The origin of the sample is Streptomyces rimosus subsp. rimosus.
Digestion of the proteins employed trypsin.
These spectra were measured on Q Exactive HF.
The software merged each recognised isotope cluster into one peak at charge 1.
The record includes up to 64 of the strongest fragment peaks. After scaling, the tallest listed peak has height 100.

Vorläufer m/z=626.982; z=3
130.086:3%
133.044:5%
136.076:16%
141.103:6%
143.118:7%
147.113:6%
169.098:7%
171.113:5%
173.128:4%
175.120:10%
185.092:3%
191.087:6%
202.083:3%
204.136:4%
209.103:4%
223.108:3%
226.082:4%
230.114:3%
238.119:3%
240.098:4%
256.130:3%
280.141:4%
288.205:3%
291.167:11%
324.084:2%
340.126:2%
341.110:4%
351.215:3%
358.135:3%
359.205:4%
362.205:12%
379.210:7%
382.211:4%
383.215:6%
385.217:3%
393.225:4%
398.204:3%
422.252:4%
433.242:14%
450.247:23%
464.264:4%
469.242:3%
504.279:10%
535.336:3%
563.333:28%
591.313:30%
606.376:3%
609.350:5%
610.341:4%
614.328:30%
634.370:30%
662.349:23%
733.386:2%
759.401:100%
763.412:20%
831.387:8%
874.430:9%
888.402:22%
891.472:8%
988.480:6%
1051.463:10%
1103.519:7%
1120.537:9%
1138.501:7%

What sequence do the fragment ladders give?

Precursor (3+) at m/z 626.982: neutral mass 1877.924 Da.

y series, reading in from the C-terminus, initial value water plus a proton (19.018):
y1 147.113: +128.095 = K
y2 204.136: +57.023 = G
y3 291.167: +87.031 = S
y4 362.205: +71.038 = A
y5 433.242: +71.037 = A
y6 504.279: +71.037 = A
y7 591.313: +87.034 = S
y8 662.349: +71.036 = A
y9 759.401: +97.052 = P
y10 874.430: +115.029 = D
y11 988.480: +114.050 = N
Beyond the last y ion, up to the whole peptide (MH+): 890.45 = a gap, left open

Starting from a proton (1.007), the b series reads from the N-terminus:
b2 171.113: +170.106 = a mass that would fit A + V, or G + L/I
b4 379.210: +208.097 = a mass that would fit A + H
b5 450.247: +71.037 = A
b6 563.333: +113.086 = L/I
b7 634.370: +71.037 = A
b8 763.412: +129.042 = E
b9 891.472: +128.060 = Q
b11 1120.537: +229.065 = a mass that would fit D + N

Combined: [170.106 Da][208.097 Da]ALAEQNDPASAAASGK. These steps give only the mass of each gap. L = Leu or Ile.

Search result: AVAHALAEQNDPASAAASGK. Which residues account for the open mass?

170.106 = AV (calculated 170.106)
208.097 = AH (calculated 208.096)
Total: 1877.923 Da calculated, 1877.924 Da from the precursor.

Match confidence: 99%
Fragment assignments: 147.113 [y1+]; 204.136 [y2+]; 291.167 [y3+]; 362.205 [y4+]; 433.242 [y5+]; 504.279 [y6+]; 591.313 [y7+]; 662.349 [y8+]; 759.401 [y9+]; 874.430 [y10+]; 988.480 [y11+]; 171.113 [b2+]; 379.210 [b4+]; 450.247 [b5+]; 563.333 [b6+]; 634.370 [b7+]; 763.412 [b8+]; 382.211 [b8++]; 891.472 [b9+]; 1120.537 [b11+]; 130.086 [y1-NH3+]; 1103.519 [b11-NH3+]; 143.118 [a2+]; 351.215 [a4+]; 422.252 [a5+]; 535.336 [a6+]; 606.376 [a7+]; 141.103 [internal-PA-CO]; 169.098 [internal-PA]; 209.103 [internal-AH]; 230.114 [internal-ASA]; 238.119 [internal-PAS-H2O]; 256.130 [internal-PAS]; 280.141 [internal-AHA]; 358.135 [internal-QND]; 393.225 [internal-AHAL]; 398.204 [internal-PASAA]; 469.242 [internal-PASAAA]